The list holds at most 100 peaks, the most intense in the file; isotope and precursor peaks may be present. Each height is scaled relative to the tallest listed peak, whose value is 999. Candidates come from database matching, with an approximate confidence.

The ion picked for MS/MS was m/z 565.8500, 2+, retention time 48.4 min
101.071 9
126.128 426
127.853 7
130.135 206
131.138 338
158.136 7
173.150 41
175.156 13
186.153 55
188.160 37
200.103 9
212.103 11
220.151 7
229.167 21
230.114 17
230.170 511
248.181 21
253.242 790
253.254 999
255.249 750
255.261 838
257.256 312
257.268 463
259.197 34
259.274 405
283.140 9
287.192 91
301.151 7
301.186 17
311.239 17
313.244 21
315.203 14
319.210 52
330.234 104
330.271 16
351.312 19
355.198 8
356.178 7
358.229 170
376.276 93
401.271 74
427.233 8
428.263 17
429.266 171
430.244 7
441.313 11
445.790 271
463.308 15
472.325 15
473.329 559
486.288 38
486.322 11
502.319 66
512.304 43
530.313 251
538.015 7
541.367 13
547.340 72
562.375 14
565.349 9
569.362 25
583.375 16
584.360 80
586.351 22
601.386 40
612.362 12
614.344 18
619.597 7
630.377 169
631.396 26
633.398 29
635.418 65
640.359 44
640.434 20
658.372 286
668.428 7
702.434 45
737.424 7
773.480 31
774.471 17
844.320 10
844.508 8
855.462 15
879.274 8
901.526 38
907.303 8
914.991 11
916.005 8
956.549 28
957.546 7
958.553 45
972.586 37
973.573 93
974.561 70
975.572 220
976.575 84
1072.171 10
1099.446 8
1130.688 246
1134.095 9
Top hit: [TMT6plex]-GAATQPK[TMT6plex]
Chance of being right: 99%
Mods: a TMT 6/10/11-plex tag on the N-terminus and a TMT 6/10/11-plex tag on K7 | Calculated mass: 1129.6861 Da | Protein's organism: Mytilus galloprovincialis
Ion assignments: Imm-Q at 101.071 | reporter at 126.128 | reporter at 130.135 | reporter at 131.138 | whole tag at 230.170 | a1 at 259.197 | int(ATQ-H2O) at 283.140 | b1 at 287.192 | int(ATQ) at 301.151 | a2 at 330.234 | b2 at 358.229 | y1 at 376.276 | a3 at 401.271 | b3 at 429.266 | y2 at 473.329 | a4 at 502.319 | b4-H2O at 512.304 | b4 at 530.313 | y3-H2O at 583.375 | y3-NH3 at 584.360 | y3 at 601.386 | a5 at 630.377 | b5-H2O at 640.359 | b5 at 658.372 | y4 at 702.434 | y6 at 844.508 | prec at 1130.688

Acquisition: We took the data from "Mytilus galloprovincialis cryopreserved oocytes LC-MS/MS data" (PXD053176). Species: Mytilus galloprovincialis. Conditions of this sample: material: oocytes; multiplexed conditions: seawater control, DMSO 1.5 M, ethylene glycol 1.5 M, each cryoprotectant with flash freezing or monitored slow freezing; fraction: 5. Cleaved with trypsin. The measurements were made on LTQ Orbitrap Elite.